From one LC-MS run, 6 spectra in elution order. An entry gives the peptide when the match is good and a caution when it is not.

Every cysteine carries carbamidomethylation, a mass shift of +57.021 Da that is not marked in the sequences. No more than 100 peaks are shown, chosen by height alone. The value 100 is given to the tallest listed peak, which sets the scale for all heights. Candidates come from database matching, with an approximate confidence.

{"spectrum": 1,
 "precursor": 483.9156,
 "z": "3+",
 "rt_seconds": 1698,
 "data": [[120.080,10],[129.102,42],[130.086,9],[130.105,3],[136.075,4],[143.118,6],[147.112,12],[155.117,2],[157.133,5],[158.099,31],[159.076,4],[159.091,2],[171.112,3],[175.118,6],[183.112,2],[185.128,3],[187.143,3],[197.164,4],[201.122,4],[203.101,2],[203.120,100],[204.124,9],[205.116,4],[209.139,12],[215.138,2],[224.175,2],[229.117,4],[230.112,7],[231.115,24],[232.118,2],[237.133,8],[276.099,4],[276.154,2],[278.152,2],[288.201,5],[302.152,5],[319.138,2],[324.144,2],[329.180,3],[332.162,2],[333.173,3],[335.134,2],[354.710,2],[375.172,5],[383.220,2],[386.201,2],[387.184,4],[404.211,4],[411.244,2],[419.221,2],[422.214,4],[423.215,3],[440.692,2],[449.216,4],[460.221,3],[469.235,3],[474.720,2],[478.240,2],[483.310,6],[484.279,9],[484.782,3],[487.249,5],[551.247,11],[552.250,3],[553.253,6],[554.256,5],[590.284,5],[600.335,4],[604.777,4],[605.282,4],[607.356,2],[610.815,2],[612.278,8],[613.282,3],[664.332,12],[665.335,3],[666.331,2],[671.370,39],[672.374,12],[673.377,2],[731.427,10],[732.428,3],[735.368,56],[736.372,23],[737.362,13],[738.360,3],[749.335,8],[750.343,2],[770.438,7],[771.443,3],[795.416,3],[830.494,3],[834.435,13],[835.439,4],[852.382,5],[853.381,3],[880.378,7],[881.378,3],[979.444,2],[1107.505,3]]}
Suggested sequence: KLTGAVMHYGNMK
Estimated probability: 90%
Modifications: none | Bond coverage: 9 of 12 | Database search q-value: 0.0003 | Neutral mass: 1448.725 Da | Specificity: one end was not made by the enzyme
Marked peaks: y1-H2O = 129.102; y1 = 147.112; y1-NH3 = 130.086; y5 = 612.278; y6 = 749.335; y7 = 880.378; y6(2+) = 375.172; y11(2+) isotope = 605.282; y11(2+) = 604.777; immonium Y = 136.075; y4 = 449.216; y1-H2O isotope = 130.105; y10 = 1107.505; y7 isotope = 881.378; y5 isotope = 613.282; y2 = 278.152; y6 isotope = 750.343; b2-H2O = 224.175; precursor-NH3(3+) = 478.240; y7(2+) = 440.692; y8 = 979.444

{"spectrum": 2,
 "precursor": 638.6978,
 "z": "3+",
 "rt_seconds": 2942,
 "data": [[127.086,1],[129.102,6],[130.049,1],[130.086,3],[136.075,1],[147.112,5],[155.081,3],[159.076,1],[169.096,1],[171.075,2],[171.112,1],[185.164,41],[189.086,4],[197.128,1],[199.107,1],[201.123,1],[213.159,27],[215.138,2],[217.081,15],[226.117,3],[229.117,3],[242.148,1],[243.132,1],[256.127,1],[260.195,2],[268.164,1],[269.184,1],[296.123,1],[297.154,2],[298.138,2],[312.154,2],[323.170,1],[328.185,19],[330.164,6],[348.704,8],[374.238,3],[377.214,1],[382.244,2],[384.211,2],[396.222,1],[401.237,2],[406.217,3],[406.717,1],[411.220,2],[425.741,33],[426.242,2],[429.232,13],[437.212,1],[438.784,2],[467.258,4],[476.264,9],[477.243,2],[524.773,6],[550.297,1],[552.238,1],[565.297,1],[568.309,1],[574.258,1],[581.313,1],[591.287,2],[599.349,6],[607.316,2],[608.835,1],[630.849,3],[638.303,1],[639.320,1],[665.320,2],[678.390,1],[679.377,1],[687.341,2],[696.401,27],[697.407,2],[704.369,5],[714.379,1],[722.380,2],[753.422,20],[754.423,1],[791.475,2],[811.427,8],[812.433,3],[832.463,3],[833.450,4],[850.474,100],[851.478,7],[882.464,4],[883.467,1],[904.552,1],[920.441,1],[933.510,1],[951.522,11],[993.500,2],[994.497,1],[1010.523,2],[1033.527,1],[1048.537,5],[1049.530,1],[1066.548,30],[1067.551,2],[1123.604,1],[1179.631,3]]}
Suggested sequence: PQAVKPAVIQAPSETHIK
Estimated probability: 90%
Modifications: none | Bond coverage: 10 of 17 | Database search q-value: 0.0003 | Protein: Titin (Ttn, A2ASS6) | Neutral mass: 1913.072 Da | Specificity: one end was not made by the enzyme
Marked peaks: y7 = 811.427; y1-H2O = 129.102; y1 = 147.112; y8 = 882.464; b2 = 226.117; y7(2+) = 406.217; y7 isotope = 812.433; y1-NH3 = 130.086; b8 = 791.475; y9-NH3 = 993.500; y2 = 260.195; y9 = 1010.523; b3 = 297.154; y6 = 714.379; y8 isotope = 883.467; b9 = 904.552; y7(2+) isotope = 406.717; y9-NH3 isotope = 994.497; b4 = 396.222; y10 = 1123.604

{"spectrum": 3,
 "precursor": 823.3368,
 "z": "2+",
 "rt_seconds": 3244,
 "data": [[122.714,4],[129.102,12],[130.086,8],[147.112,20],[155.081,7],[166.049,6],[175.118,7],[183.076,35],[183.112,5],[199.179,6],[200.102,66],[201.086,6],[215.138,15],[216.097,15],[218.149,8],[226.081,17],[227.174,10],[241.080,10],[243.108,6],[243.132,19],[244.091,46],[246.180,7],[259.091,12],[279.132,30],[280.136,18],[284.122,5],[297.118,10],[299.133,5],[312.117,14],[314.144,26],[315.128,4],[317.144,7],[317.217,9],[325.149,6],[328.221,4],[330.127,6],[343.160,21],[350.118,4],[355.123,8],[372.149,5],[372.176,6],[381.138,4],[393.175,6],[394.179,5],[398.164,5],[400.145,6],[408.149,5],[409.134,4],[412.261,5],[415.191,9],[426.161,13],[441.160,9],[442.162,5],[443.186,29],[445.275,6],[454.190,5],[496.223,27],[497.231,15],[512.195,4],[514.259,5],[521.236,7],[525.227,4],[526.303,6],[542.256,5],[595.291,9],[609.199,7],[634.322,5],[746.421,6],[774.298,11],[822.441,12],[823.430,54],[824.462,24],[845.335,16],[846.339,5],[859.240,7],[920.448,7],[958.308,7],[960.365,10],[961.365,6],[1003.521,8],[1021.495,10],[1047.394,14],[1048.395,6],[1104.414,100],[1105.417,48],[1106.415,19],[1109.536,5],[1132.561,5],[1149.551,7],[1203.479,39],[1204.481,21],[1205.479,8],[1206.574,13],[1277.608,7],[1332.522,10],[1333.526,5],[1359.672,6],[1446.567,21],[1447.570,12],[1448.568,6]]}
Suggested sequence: none found
Neutral mass: 1644.659 Da

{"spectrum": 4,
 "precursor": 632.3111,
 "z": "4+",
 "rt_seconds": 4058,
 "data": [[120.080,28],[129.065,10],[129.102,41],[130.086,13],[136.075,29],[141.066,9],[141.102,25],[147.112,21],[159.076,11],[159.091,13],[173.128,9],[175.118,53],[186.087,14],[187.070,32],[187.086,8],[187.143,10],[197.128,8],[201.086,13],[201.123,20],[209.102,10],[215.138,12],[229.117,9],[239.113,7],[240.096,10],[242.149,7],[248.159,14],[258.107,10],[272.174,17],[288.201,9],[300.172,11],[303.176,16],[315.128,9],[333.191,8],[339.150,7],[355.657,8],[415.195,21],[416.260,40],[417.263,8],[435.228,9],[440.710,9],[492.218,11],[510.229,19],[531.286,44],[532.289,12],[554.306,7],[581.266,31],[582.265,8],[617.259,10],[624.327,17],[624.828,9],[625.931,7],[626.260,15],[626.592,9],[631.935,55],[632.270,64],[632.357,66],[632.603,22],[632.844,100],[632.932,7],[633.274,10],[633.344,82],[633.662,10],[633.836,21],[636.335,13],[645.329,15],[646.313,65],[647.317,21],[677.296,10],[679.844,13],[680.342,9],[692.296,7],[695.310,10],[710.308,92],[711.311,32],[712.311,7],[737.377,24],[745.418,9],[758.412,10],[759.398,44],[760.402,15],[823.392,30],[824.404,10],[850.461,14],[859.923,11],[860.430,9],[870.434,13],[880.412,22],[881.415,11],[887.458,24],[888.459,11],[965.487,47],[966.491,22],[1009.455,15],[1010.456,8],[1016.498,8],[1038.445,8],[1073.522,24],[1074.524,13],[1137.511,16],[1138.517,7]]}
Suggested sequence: EAHQQTLDDLQAEEDKVNTLTK
Estimated probability: 90%
Modifications: none | Bond coverage: 7 of 21 | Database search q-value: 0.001 | Neutral mass: 2525.215 Da | Specificity: one end was not made by the enzyme
Marked peaks: y1-H2O = 129.102; y1 = 147.112; y11(2+) = 624.327; y2 = 248.159; b2 = 201.086; y1-NH3 = 130.086; y12-NH3(2+) = 679.844; y15(2+) = 859.923; b6 = 695.310; b6-H2O = 677.296; y15(2+) isotope = 860.430; y12-NH3(2+) isotope = 680.342; y11(2+) isotope = 624.828; a9 = 1010.456; b9 = 1038.445; b6-H2O(2+) = 339.150

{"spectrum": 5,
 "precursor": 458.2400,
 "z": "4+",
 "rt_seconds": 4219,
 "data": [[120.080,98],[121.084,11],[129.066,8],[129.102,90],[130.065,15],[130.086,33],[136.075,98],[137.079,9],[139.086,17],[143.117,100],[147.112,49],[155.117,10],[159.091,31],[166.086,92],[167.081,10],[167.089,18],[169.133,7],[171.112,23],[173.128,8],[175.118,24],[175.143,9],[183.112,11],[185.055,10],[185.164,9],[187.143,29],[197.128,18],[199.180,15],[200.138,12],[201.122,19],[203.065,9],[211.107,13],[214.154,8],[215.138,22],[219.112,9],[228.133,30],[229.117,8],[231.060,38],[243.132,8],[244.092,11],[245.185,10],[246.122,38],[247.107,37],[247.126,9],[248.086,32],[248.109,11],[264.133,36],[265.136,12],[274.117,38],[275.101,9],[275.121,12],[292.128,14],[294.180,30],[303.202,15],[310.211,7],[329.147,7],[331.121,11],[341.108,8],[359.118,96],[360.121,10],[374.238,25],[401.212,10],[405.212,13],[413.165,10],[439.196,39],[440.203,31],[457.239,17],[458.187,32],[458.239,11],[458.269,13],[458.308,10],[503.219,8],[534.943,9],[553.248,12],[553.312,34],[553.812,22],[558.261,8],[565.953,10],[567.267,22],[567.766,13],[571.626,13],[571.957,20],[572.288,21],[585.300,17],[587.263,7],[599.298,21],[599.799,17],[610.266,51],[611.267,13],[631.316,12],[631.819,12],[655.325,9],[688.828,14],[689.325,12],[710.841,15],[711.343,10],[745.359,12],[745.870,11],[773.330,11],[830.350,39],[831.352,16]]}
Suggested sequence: none found
Neutral mass: 1828.931 Da

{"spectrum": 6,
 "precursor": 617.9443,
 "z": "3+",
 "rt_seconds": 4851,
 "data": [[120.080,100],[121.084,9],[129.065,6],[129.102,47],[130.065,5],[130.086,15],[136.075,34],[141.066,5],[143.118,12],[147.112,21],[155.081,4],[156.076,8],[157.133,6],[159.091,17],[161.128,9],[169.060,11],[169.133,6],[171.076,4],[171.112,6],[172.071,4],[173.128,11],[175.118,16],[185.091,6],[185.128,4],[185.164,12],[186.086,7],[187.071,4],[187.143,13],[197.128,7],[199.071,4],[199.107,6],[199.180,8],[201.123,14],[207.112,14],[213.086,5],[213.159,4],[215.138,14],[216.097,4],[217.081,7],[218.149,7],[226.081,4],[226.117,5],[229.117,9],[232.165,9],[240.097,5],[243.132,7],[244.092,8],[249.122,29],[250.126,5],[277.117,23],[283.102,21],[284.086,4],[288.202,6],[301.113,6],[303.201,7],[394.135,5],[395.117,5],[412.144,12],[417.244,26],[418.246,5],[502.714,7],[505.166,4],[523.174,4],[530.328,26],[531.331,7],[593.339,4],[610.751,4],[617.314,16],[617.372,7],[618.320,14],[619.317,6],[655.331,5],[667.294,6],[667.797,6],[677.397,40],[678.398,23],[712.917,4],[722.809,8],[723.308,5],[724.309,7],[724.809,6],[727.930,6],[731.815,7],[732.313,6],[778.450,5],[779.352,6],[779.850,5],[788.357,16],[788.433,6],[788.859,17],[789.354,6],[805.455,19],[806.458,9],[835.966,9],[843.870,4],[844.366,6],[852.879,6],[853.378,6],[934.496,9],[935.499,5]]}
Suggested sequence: FEIELSEPDVHGQWK with a calcium ion in place of two protons (+37.947 Da) (unlocalised)
Estimated probability: 90%
Protein: Titin (Ttn, A2ASS6) | Neutral mass: 1850.811 Da
Marked peaks: immonium F = 120.080; y1-H2O = 129.102; a2 = 249.122; b2 = 277.117; y1 = 147.112; y13(2+) isotope = 788.859; immonium W = 159.091; y13(2+) = 788.357; y1-NH3 = 130.086; immonium F isotope = 121.084; y12-H2O(2+) = 722.809; y12(2+) = 731.815; y8(2+) = 502.714; y14(2+) isotope = 853.378; y12(2+) isotope = 732.313; y13(2+) 2nd isotope = 789.354; y11(2+) isotope = 667.797; y14-H2O(2+) isotope = 844.366; y11(2+) = 667.294; y14(2+) = 852.879; y13-H2O(2+) = 779.352; y13-H2O(2+) isotope = 779.850; y12-H2O(2+) isotope = 723.308; a2 isotope = 250.126; y5 = 655.331; y10(2+) = 610.751; y14-H2O(2+) = 843.870

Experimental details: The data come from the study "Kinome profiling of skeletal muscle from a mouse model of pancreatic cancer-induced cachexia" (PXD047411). The biological material was derived from Mus musculus. Recorded for this sample: strain: C57BL/6J; material: quadriceps muscle; extract: multiplexed kinase inhibitor bead enrichment. Cleavage enzyme: trypsin. Measured on Q Exactive HF (HCD).